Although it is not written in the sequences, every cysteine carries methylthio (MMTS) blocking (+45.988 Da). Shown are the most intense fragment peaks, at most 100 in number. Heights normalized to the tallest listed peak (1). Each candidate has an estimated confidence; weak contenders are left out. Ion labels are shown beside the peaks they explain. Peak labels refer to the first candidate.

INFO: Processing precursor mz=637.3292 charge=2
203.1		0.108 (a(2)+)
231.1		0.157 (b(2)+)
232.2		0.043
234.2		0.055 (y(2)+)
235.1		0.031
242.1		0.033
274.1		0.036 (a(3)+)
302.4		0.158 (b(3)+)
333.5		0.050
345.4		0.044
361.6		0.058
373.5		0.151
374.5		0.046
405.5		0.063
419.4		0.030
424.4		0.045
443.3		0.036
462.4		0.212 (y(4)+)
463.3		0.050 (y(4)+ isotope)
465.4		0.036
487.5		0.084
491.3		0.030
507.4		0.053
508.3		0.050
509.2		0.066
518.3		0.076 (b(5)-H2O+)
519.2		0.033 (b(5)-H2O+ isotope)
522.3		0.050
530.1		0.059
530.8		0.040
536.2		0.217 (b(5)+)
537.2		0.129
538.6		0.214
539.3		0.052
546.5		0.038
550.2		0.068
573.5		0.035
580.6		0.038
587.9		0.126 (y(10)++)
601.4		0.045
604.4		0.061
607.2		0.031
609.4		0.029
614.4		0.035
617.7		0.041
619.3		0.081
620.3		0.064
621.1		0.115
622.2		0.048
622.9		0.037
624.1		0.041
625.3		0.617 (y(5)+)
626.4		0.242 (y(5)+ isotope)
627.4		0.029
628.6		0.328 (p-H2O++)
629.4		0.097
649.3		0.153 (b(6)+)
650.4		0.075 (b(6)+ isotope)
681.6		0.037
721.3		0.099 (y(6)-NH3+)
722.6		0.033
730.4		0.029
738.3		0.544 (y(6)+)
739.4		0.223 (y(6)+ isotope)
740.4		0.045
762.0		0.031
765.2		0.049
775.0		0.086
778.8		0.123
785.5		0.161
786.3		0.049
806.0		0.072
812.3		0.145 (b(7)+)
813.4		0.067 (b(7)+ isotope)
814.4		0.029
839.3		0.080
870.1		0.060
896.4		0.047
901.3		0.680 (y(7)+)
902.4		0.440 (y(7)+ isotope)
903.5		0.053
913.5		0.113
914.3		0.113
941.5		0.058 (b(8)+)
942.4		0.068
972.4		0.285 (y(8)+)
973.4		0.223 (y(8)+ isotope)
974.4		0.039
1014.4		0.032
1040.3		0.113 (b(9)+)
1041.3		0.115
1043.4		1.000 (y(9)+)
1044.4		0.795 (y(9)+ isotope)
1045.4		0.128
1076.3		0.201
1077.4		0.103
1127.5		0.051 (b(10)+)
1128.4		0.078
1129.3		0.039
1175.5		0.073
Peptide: VMAAYLYEVSK
ID confidence: confident, 99%
Modified residues: none; Molecular formula: C59H92N12O17S; Matched intensity: 62%; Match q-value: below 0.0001; From protein: Peptidase M20 dimerisation domain-containing protein (BEMITA_LOCUS2885, A0A9P0A4V3); Location: 467-477; Measured neutral mass: 1272.644 Da; Order not fixed by the main ion series: none

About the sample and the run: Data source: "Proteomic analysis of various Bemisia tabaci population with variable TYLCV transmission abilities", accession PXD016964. Origin (species): Bemisia tabaci. The sample: material: whole adult insects; medium: cotton seedlings. The digesting enzyme was trypsin. Instrument for these spectra: LTQ Orbitrap Velos. Fragment tolerance: 0.5 m/z.